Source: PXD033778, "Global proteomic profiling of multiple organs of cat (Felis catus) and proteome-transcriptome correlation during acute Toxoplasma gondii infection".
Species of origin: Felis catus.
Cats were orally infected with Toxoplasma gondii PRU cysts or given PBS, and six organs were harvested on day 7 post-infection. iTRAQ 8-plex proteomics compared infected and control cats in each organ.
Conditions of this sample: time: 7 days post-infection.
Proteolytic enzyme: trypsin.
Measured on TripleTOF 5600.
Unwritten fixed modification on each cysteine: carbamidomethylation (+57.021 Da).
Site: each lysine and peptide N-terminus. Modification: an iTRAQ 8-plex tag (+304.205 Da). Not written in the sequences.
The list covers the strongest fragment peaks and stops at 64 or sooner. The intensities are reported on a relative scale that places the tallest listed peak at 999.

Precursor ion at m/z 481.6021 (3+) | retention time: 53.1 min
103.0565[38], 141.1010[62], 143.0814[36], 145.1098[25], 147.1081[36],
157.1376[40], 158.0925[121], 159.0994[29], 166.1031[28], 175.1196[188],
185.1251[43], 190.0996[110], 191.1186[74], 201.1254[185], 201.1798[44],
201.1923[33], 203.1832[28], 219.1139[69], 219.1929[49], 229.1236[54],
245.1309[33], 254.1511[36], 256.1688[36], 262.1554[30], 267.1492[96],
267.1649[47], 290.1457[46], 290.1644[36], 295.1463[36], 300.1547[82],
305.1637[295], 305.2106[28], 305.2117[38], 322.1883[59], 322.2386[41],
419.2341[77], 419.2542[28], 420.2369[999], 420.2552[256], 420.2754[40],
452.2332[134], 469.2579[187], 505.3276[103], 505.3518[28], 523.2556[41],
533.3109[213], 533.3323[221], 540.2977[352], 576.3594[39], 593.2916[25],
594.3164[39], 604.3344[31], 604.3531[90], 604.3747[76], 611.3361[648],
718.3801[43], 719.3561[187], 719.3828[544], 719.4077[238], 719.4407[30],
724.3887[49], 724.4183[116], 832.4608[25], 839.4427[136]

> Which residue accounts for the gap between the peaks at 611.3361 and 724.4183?
A gap of 113.0822 fits leucine or isoleucine (L/I), residue mass 113.0841.

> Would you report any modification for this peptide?
No modifications to list.

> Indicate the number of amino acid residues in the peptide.
Residue count: 10.

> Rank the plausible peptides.
* DLADIAAFFR (99%)

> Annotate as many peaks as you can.
143.0814  int AA
158.0925  y1-NH3+
175.1196  y1+
191.1186  int AF-CO
219.1139  int AF
256.1688  int IAA
267.1492  int FF-CO
295.1463  int FF
300.1547  int LAD
305.1637  y2-NH3+
305.2117  cleaved tag
322.1883  y2+
420.2369  b1+
452.2332  y3-NH3+
469.2579  y3+
505.3276  a2+
533.3323  b2+
540.2977  y4+
576.3594  a3+
604.3531  b3+
611.3361  y5+
719.3828  b4+
724.4183  y6+
832.4608  b5+
839.4427  y7+

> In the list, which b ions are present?
b1, b2, b3, b4 and b5.